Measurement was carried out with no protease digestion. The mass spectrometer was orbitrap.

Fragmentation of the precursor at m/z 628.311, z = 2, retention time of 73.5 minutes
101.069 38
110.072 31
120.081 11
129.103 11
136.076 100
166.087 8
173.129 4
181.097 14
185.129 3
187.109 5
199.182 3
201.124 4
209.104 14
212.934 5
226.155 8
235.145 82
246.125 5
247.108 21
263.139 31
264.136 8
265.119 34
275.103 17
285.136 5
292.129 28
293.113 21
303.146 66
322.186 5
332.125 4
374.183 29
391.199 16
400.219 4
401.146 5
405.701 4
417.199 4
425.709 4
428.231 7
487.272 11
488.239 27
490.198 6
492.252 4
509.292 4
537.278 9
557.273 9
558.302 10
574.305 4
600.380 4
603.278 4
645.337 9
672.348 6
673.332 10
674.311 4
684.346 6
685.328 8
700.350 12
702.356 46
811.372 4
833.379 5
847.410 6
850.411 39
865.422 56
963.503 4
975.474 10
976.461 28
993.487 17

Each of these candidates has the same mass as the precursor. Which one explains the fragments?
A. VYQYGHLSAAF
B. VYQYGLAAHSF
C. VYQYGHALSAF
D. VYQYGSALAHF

D - VYQYGSALAHF. How many b and y ions match? 7 for A, 7 for B, 7 for C and 11 for D.

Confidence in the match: 99%
Ion assignments: 110.072 -> immonium H, 120.081 -> immonium F, 136.076 -> immonium Y, 166.087 -> y1, 185.129 -> int(AL), 209.104 -> int(AH), 235.145 -> a2, 263.139 -> b2, 264.136 -> int(YQ-CO), 285.136 -> y2-H2O, 292.129 -> int(YQ), 303.146 -> y2, 322.186 -> int(LAH), 374.183 -> y3, 391.199 -> b3, 487.272 -> y4, 488.239 -> y9-H2O²⁺, 558.302 -> y5, 645.337 -> y6, 684.346 -> y7-H2O, 702.356 -> y7, 847.410 -> y8-H2O, 865.422 -> y8, 975.474 -> y9-H2O, 976.461 -> y9-NH3, 993.487 -> y9